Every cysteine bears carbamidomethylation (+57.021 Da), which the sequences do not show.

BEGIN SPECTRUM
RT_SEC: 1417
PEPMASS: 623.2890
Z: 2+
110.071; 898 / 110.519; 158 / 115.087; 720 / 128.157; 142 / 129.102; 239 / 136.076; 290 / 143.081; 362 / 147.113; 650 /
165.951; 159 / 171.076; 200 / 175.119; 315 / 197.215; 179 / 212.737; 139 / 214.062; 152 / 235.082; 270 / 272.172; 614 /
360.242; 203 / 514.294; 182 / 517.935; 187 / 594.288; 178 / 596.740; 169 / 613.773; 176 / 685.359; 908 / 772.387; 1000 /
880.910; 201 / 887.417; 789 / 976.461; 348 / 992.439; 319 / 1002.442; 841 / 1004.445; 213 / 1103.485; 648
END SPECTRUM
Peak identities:
115.087 a2
143.081 b2
175.119 y1
272.172 y2
514.294 y4
685.359 y6
772.387 y7
887.417 y8
1002.442 y9
1103.485 y10
Candidate peptides:
#1 AATDDSGNELPR (99%)
Mods: none; Molecular formula: C49H80N16O22; Cleavages seen: 8 of 11; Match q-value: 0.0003; Observed mass: 1244.563 Da

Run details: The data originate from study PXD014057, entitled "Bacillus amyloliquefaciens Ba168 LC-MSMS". The sample derives from Bacillus amyloliquefaciens. Sample conditions: strain: Ba168 (CGMCC 6462); material: culture supernatant proteins; medium: inorganic nitrogen medium (glucose, ammonium sulfate); time: 72 h; extract: ammonium sulfate precipitate, tryptic digest. The proteins had been digested by trypsin. What were the spectra measured on? Q Exactive.